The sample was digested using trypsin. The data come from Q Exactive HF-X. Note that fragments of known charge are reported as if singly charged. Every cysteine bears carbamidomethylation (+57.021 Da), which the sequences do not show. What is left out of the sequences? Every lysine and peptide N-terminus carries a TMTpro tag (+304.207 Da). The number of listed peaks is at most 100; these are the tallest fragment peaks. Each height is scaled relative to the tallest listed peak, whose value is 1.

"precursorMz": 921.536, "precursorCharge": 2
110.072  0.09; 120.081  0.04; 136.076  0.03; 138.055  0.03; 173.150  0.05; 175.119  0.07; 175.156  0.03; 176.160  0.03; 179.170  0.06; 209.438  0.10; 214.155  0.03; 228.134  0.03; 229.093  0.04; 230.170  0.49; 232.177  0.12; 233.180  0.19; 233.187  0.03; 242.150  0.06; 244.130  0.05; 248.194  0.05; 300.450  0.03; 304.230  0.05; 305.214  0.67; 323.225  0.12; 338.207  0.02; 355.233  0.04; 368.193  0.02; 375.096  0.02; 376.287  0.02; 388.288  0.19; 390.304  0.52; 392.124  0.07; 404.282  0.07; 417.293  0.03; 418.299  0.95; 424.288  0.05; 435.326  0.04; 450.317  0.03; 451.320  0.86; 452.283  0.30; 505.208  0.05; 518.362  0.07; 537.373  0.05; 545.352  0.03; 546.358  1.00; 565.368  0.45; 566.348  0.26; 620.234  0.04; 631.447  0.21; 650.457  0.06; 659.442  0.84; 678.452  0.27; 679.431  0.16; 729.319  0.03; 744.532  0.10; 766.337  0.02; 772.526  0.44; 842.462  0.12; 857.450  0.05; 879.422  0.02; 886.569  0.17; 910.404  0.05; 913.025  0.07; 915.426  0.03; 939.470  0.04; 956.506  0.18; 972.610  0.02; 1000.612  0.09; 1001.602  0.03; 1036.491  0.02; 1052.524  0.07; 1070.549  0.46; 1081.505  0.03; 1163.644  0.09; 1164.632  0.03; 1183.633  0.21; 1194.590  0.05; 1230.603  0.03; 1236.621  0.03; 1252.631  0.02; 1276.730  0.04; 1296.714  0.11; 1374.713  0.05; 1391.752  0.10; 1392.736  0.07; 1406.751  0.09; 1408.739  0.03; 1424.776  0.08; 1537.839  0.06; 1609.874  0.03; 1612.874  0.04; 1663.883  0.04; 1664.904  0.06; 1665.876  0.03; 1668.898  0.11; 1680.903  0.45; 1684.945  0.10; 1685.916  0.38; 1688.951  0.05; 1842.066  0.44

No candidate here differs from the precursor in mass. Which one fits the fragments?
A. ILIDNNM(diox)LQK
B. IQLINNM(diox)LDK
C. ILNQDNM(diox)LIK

Answer: B (IQLINNM(diox)LDK).

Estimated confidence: 90%
Ions assigned:
| m/z | ion |
|---|---|
| 451.320 | y1+ |
| 566.348 | y2+ |
| 679.431 | y3+ |
| 842.462 | y4+ |
| 956.506 | y5+ |
| 1070.549 | y6+ |
| 1183.633 | y7+ |
| 1296.714 | y8+ |
| 1424.776 | y9+ |
| 418.299 | b1+ |
| 546.358 | b2+ |
| 659.442 | b3+ |
| 772.526 | b4+ |
| 886.569 | b5+ |
| 1000.612 | b6+ |
| 1163.644 | b7+ |
| 1276.730 | b8+ |
| 1391.752 | b9+ |
| 390.304 | a1+ |
| 518.362 | a2+ |
| 631.447 | a3+ |
| 744.532 | a4+ |
| 913.025 | precursor-NH3++ |
| 1842.066 | precursor+ |
| 214.155 | int QL-CO |
| 228.134 | int IN |
| 229.093 | int NN |
| 242.150 | int QL |
| 355.233 | int QLI |
| 392.124 | int NNM(diox) |
| 505.208 | int INNM(diox) |
| 305.214 | intact tag |